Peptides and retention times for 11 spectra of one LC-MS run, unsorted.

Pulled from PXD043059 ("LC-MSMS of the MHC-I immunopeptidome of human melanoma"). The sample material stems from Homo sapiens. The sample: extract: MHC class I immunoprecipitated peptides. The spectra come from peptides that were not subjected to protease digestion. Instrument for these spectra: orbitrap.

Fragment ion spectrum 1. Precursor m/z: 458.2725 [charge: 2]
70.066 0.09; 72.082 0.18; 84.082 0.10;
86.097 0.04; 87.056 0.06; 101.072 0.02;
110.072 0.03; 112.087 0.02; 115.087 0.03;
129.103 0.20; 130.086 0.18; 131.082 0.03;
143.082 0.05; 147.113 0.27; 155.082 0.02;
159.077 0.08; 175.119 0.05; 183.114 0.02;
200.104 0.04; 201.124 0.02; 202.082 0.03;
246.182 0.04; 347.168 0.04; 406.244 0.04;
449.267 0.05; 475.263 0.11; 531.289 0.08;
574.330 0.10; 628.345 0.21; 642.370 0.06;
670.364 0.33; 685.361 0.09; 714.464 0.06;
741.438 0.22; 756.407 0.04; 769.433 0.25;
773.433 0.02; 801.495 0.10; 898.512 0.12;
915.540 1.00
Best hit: NSARIGAVK
Estimated probability: 0.99
Assignments:
- V immonium, 72.082
- K-NH3 immonium, 84.082
- L/I immonium, 86.097
- a1, 87.056
- R-NH3 immonium, 112.087
- y1-H2O, 129.103
- y1-NH3, 130.086
- y1, 147.113
- b2, 202.082
- y2, 246.182
- prec-H2O++, 449.267
- a7, 642.370
- b7, 670.364
- y7, 714.464
- a8, 741.438
- b8, 769.433
- y8, 801.495
- prec, 915.540
Retention time: 20.5 min

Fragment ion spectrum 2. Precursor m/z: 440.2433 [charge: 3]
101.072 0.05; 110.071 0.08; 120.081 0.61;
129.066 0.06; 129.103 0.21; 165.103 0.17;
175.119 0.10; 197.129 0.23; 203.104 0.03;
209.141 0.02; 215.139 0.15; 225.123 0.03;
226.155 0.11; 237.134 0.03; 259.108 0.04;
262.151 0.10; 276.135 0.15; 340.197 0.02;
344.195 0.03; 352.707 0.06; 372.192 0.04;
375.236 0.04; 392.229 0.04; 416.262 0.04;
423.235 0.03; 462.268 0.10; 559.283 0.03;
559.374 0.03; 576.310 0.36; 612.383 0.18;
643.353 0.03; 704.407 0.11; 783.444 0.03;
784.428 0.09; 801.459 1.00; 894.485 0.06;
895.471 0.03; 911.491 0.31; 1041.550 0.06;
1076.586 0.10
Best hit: EIFQPKNSISR
Estimated probability: 0.99
Assignments:
- Q immonium, 101.072
- F immonium, 120.081
- y1, 175.119
- a2, 215.139
- b2-H2O, 225.123
- internal PK, 226.155
- y2, 262.151
- internal FQ, 276.135
- internal PKN, 340.197
- y6-NH3++, 344.195
- y6++, 352.707
- b3-H2O, 372.192
- y3, 375.236
- y7-H2O++, 392.229
- y4, 462.268
- y5-NH3, 559.283
- y5, 576.310
- y6, 704.407
- y7-H2O, 783.444
- y7-NH3, 784.428
- y7, 801.459
- y9, 1076.586
Retention time: 42.9 min

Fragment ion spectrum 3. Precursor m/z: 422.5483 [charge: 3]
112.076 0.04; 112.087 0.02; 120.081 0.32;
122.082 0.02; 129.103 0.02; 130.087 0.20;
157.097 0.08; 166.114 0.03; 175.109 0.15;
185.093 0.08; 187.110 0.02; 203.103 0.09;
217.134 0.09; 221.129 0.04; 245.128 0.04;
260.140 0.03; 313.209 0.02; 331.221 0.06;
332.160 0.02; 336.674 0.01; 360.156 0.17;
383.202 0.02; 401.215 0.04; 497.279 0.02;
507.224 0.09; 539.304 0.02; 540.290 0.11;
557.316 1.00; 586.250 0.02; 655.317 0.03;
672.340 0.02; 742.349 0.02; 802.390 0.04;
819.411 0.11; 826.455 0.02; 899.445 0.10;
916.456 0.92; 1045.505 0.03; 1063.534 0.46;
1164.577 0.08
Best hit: TTFPFDPERR
Estimated probability: 0.99
Assignments:
- R-NH3 immonium, 112.087
- F immonium, 120.081
- y2++, 166.114
- a2, 175.109
- b2-H2O, 185.093
- b2, 203.103
- internal FP-CO, 217.134
- internal FP, 245.128
- y2-H2O, 313.209
- y2, 331.221
- b3-H2O, 332.160
- y5++, 336.674
- internal PFD, 360.156
- internal PER, 383.202
- internal FPFD, 507.224
- y4-H2O, 539.304
- y4-NH3, 540.290
- y4, 557.316
- internal PFDPE, 586.250
- y5-NH3, 655.317
- y5, 672.340
- internal PFDPER, 742.349
- y6-NH3, 802.390
- y6, 819.411
- y7-NH3, 899.445
- y7, 916.456
- y8, 1063.534
- y9, 1164.577
Retention time: 58.7 min

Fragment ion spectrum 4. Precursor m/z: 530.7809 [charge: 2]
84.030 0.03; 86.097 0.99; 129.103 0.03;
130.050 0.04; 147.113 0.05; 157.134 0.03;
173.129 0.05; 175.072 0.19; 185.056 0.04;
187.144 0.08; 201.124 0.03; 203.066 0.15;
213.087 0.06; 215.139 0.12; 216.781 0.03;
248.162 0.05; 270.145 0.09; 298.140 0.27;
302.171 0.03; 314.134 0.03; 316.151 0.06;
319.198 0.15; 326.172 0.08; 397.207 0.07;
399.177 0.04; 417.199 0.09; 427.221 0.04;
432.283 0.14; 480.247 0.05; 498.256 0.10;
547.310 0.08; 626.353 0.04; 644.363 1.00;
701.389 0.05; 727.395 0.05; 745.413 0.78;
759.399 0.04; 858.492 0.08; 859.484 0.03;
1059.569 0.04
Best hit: DSITPDIATK
Estimated probability: 0.99
Assignments:
- L/I immonium, 86.097
- y1-H2O, 129.103
- y1, 147.113
- internal SI-CO, 173.129
- a2, 175.072
- b2-H2O, 185.056
- internal IT-CO, 187.144
- internal SI, 201.124
- b2, 203.066
- internal PD, 213.087
- internal IT, 215.139
- y2, 248.162
- b3-H2O, 298.140
- y3-NH3, 302.171
- internal TPD, 314.134
- b3, 316.151
- y3, 319.198
- internal PDI, 326.172
- internal PDIA, 397.207
- b4, 417.199
- internal ITPD, 427.221
- y4, 432.283
- internal PDIAT, 498.256
- y5, 547.310
- y6-H2O, 626.353
- y6, 644.363
- y7-H2O, 727.395
- y7, 745.413
- y8, 858.492
Retention time: 49.0 min

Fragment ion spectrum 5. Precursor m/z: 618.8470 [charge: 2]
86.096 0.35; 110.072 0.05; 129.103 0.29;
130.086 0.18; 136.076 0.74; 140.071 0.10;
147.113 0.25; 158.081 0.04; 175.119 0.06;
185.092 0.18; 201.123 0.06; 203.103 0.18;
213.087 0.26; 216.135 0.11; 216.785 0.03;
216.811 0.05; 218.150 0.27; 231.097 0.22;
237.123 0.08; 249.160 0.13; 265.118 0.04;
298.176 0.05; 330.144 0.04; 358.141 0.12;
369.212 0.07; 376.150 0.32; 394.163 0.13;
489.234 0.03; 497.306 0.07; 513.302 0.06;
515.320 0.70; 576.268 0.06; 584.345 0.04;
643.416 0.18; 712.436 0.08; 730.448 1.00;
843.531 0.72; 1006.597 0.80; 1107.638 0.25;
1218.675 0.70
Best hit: ETYLSKPSIAK
Estimated probability: 0.99
Assignments:
- L/I immonium, 86.096
- y1-H2O, 129.103
- y1-NH3, 130.086
- Y immonium, 136.076
- y1, 147.113
- internal PS, 185.092
- y2-NH3, 201.123
- a2, 203.103
- b2-H2O, 213.087
- internal SK, 216.135
- y2, 218.150
- b2, 231.097
- internal TY-CO, 237.123
- y5-H2O++, 249.160
- internal TY, 265.118
- internal PSI, 298.176
- internal PSIA, 369.212
- b3-H2O, 376.150
- b3, 394.163
- b4-H2O, 489.234
- y5-H2O, 497.306
- y5, 515.320
- b5-H2O, 576.268
- y6, 643.416
- y7-H2O, 712.436
- y7, 730.448
- y8, 843.531
- y9, 1006.597
- y10, 1107.638
Retention time: 42.0 min

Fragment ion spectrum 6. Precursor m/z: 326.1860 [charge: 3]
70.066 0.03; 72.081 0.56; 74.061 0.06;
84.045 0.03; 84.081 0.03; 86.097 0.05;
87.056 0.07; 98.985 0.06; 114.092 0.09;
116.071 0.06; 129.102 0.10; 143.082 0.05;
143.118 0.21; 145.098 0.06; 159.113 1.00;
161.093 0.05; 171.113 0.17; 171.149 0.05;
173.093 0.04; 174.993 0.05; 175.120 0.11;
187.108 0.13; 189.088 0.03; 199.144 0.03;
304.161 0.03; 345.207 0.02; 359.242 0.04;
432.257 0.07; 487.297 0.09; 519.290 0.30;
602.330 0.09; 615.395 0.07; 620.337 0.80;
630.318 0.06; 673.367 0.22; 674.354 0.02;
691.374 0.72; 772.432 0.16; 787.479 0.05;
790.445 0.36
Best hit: SVVATSKER
Estimated probability: 0.99
Assignments:
- V immonium, 72.081
- T immonium, 74.061
- E-H2O immonium, 84.045
- K-NH3 immonium, 84.081
- internal VA-CO, 143.118
- internal AT-CO, 145.098
- a2, 159.113
- internal TS-CO, 161.093
- internal VA, 171.113
- internal VV-CO, 171.149
- internal AT, 173.093
- y1, 175.120
- b2, 187.108
- internal TS, 189.088
- internal VV, 199.144
- y2, 304.161
- y3, 432.257
- y4, 519.290
- y5-H2O, 602.330
- y5, 620.337
- y6-H2O, 673.367
- y6-NH3, 674.354
- y6, 691.374
- y7-H2O, 772.432
- y7, 790.445
Retention time: 15.6 min

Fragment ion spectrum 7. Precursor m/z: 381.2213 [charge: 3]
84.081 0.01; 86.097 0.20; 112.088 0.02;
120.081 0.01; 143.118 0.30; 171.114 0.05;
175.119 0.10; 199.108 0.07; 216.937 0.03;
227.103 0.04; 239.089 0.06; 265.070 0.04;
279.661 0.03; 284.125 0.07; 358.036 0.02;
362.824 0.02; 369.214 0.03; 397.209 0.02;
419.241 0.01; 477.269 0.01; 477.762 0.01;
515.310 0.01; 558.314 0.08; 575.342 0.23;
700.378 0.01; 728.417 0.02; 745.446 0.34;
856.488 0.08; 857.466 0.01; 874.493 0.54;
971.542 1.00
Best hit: GLPEGIPFRR
Estimated probability: 0.99
Assignments:
- L/I immonium, 86.097
- R-NH3 immonium, 112.088
- F immonium, 120.081
- a2, 143.118
- b2, 171.114
- y1, 175.119
- internal PE-CO, 199.108
- internal PE, 227.103
- y4-NH3++, 279.661
- internal PEG, 284.125
- a4, 369.214
- b4, 397.209
- y8-H2O++, 477.269
- y8-NH3++, 477.762
- y4-NH3, 558.314
- y4, 575.342
- y6-NH3, 728.417
- y6, 745.446
- y7-H2O, 856.488
- y7-NH3, 857.466
- y7, 874.493
- y8, 971.542
Retention time: 59.8 min

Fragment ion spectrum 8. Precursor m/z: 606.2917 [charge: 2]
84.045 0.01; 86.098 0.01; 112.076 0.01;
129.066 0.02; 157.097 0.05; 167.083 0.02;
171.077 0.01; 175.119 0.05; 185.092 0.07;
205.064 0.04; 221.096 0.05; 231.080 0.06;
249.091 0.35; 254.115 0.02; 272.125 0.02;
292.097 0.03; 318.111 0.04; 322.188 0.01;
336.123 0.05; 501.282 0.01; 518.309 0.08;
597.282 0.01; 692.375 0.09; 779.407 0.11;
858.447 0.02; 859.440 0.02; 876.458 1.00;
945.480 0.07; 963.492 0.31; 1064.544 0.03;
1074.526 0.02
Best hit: M(+15.99)TSPSSSPVFR
Estimated probability: 0.99
Assignments:
- y1, 175.119
- b2-CH4SO, 185.092
- a2, 221.096
- b2-H2O, 231.080
- b2, 249.091
- b3-CH4SO, 272.125
- b3-H2O, 318.111
- y2, 322.188
- b3, 336.123
- y4-NH3, 501.282
- y4, 518.309
- prec-H2O++, 597.282
- y6, 692.375
- y7, 779.407
- y8-H2O, 858.447
- y8-NH3, 859.440
- y8, 876.458
- y9-H2O, 945.480
- y9, 963.492
- y10, 1064.544
Retention time: 42.9 min

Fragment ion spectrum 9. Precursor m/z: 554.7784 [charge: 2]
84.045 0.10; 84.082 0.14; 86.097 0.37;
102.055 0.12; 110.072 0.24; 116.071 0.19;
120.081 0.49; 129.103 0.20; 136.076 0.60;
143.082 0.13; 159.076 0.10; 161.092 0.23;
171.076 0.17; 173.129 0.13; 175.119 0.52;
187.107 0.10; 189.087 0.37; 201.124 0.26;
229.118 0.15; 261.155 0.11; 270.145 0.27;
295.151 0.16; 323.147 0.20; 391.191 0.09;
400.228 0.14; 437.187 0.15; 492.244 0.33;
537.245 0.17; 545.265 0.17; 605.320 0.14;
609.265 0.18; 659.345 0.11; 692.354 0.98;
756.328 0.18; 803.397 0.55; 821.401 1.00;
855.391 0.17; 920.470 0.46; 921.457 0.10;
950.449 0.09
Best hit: STVESLTSER
Estimated probability: 0.99
Assignments:
- E-H2O immonium, 84.045
- L/I immonium, 86.097
- E immonium, 102.055
- a2, 161.092
- b2-H2O, 171.076
- internal TV-CO, 173.129
- y1, 175.119
- b2, 189.087
- internal TV, 201.124
- internal VE, 229.118
- b3-H2O, 270.145
- y3, 391.191
- y4, 492.244
- y5, 605.320
- y6, 692.354
- y7-H2O, 803.397
- y7, 821.401
- y8, 920.470
Retention time: 39.7 min

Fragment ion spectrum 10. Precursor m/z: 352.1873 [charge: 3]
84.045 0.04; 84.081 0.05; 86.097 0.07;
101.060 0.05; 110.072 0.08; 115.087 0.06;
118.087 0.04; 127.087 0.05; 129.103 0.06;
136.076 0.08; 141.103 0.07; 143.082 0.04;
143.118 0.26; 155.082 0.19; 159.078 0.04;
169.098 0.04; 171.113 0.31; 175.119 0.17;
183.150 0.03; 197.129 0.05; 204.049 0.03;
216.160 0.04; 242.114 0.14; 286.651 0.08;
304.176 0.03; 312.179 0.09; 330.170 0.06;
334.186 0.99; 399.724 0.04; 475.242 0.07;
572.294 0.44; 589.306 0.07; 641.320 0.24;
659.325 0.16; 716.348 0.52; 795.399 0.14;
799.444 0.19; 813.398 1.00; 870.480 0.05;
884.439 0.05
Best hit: VAAPGSPYHR
Estimated probability: 0.99
Assignments:
- H immonium, 110.072
- internal AA-CO, 115.087
- internal PG-CO, 127.087
- Y immonium, 136.076
- internal AP-CO, 141.103
- internal AA, 143.082
- a2, 143.118
- internal PG, 155.082
- internal AP, 169.098
- b2, 171.113
- y1, 175.119
- internal PGS, 242.114
- y4++, 286.651
- y2, 312.179
- y5++, 330.170
- y3, 475.242
- y4, 572.294
- y5-H2O, 641.320
- y5, 659.325
- y6, 716.348
- y7, 813.398
- y8, 884.439
Retention time: 29.1 min

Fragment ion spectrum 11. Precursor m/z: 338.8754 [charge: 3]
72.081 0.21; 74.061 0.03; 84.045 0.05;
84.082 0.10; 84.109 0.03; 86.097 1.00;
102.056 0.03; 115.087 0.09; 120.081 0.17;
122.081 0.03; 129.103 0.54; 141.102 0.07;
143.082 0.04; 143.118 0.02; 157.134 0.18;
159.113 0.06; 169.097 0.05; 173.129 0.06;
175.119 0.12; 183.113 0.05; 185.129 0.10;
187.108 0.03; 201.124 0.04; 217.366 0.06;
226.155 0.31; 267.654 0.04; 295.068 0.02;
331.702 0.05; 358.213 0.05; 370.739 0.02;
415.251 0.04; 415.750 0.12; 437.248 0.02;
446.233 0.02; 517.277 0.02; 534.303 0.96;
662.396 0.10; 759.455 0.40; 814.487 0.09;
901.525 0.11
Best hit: LAAPKPVYR
Estimated probability: 0.99
Assignments:
- V immonium, 72.081
- K-NH3 immonium, 84.082
- L/I immonium, 86.097
- internal AA-CO, 115.087
- internal AP-CO, 141.102
- internal AA, 143.082
- a2, 157.134
- internal AP, 169.097
- y1, 175.119
- b2, 185.129
- internal PK, 226.155
- y4++, 267.654
- y5++, 331.702
- y7++, 415.750
- y3, 437.248
- y4-NH3, 517.277
- y4, 534.303
- y5, 662.396
- y6, 759.455
- y8, 901.525
Retention time: 38.1 min